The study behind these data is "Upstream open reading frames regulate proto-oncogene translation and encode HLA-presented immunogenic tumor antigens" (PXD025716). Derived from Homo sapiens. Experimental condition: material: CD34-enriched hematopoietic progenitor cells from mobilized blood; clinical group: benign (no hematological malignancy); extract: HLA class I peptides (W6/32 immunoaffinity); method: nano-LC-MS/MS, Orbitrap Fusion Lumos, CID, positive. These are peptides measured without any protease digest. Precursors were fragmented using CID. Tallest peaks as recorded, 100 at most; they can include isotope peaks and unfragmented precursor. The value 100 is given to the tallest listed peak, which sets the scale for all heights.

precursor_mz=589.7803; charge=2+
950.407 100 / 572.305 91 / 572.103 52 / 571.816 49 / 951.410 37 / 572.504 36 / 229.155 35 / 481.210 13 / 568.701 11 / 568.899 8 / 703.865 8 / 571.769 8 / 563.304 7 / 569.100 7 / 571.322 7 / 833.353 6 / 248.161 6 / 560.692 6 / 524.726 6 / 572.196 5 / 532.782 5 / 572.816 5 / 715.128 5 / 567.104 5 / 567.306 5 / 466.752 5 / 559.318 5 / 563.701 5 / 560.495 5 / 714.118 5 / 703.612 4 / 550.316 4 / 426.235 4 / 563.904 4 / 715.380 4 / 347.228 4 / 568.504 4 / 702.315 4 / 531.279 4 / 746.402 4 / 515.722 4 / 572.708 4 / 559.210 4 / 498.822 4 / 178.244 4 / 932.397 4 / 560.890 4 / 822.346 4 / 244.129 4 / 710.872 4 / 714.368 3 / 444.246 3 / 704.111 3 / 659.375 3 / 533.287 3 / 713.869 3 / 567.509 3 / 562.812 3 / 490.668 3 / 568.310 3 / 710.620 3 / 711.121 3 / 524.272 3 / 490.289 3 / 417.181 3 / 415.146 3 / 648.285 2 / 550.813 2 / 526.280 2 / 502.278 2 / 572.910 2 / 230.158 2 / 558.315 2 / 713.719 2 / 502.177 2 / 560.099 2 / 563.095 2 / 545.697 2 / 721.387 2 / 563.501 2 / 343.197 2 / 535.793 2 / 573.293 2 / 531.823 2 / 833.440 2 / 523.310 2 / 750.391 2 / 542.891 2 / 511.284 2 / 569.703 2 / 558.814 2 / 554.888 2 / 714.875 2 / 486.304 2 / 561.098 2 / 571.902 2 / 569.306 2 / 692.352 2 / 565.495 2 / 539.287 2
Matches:
#1 [Acetyl]-SESSSKSSQPL	very strong
PTMs: acetylation on the N-terminus
Chemical formula: C47H79N13O22
Monoisotopic mass: 1177.5463 Da
Precursor mass error: -0.2 ppm
Intensity explained: 29%
Cleavages seen: 7 of 10
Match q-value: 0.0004
From protein: High mobility group protein HMG-I/HMG-Y (HMGA1, P17096)
Location: 2-12
Species: Homo sapiens
Neutral mass: 1177.546 Da
Peak labels:
| m/z | ion |
|---|---|
| 950.407 | b9 |
| 951.410 | b9 13C |
| 229.155 | y2 |
| 426.235 | y4-H2O |
| 531.279 | y5 |
| 746.402 | y7 |
| 515.722 | b10-NH3^2 |
| 932.397 | b9-H2O |
| 822.346 | b8 |
| 444.246 | y4 |
| 659.375 | y6 |
| 415.146 | b4-H2O |
| 648.285 | b6 |
| 230.158 | y2 13C |
| 502.177 | b5-H2O |
| 833.440 | y8 |